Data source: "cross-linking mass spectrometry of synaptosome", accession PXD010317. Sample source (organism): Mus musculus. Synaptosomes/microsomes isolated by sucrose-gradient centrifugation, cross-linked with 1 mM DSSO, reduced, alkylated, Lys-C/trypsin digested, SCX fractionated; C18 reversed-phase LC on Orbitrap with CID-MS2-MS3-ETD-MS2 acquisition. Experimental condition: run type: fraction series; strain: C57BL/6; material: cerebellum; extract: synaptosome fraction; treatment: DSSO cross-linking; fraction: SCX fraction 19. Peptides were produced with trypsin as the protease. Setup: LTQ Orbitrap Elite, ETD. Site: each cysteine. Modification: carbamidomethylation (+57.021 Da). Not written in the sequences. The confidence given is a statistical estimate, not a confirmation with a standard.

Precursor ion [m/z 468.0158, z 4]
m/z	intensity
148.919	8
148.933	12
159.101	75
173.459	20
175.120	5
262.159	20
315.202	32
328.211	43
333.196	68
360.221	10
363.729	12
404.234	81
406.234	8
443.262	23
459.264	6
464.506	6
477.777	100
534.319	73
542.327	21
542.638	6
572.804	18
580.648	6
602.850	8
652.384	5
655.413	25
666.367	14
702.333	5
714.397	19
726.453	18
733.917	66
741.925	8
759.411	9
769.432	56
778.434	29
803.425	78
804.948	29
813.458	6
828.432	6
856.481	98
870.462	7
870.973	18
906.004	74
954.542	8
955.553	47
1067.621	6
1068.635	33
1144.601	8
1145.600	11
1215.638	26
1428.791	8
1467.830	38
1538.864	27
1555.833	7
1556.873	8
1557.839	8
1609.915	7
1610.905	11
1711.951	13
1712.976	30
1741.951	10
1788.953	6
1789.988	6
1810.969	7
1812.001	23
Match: LMAAYVHLMPALVQRR
Confidence: 99%
Lower-ranked matches: none
PTMs: none | Elemental formula: C84H141N25O19S2 | Mass error: +3.4 ppm | Matched intensity: 79% | Residues the ladder does not order: M9-P10
Fragment assignments: 159.101 is z1; 175.120 is y1; 262.159 is c2; 315.202 is z2; 328.211 is z5 2+; 333.196 is c3; 363.729 is z6 2+; 404.234 is c4; 443.262 is z3; 477.777 is z8 2+; 534.319 is z9 2+; 542.327 is z4; 572.804 is c10 2+; 580.648 is z15 3+; 602.850 is z10 2+; 652.384 is z11 2+; 655.413 is z5; 666.367 is c6; 714.397 is c13 2+; 726.453 is z6; 733.917 is z12 2+; 769.432 is z13 2+; 778.434 is c14 2+; 803.425 is c7; 804.948 is z14 2+; 856.481 is c15 2+; 870.462 is z15 2+; 954.542 is z8; 955.553 is z8+H; 1067.621 is z9; 1068.635 is z9+H; 1144.601 is c10; 1215.638 is c11; 1467.830 is z12+H; 1538.864 is z13+H; 1555.833 is c14; 1711.951 is c15